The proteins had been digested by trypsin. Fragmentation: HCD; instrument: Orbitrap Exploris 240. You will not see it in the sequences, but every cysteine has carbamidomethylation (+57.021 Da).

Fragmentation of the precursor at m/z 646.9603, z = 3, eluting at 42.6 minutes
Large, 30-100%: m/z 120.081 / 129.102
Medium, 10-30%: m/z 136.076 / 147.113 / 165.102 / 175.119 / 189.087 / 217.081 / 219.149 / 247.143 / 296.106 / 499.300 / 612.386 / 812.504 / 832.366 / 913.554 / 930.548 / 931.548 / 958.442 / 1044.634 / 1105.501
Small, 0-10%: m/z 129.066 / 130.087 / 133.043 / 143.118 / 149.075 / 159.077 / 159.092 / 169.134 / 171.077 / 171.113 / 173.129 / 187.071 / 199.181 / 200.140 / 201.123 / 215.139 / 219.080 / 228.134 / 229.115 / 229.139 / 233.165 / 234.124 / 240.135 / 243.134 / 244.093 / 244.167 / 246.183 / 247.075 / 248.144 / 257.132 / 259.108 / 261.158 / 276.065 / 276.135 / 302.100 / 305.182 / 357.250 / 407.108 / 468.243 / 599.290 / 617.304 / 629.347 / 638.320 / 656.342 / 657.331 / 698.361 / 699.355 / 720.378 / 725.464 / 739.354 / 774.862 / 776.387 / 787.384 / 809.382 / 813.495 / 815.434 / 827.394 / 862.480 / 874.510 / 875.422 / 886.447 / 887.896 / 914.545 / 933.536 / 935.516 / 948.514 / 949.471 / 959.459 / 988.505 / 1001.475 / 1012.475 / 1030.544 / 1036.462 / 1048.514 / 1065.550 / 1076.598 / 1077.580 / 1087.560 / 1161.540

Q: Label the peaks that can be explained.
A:
- Imm-F, 120.081
- y1-18, 129.102
- y1-17, 130.087
- Imm-Y, 136.076
- y1, 147.113
- a2, 248.144
- b2-17, 259.108
- b2, 276.135
- internal DAD, 302.100
- y3, 305.182
- y4, 468.243
- y5, 599.290
- y10^2, 617.304
- y6, 698.361
- y13^2, 774.862
- y7-18, 809.382
- y7, 827.394
- y14^2, 832.366
- y15-17^2, 887.896
- y8, 958.442
- y9, 1105.501

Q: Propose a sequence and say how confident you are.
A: FQDADEKFMEVMYGTK
Chance of being right: 99%

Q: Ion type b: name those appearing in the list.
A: b2.

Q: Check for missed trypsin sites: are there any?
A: The number of missed sites is 1: after K7.

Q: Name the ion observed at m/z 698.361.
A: The m/z 698.361 peak is y6, meaning the last 6 residues (VMYGTK), charge 1+.

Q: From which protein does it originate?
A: Endothelin-converting enzyme 1 (ECE1, P42892), residues 410 to 425.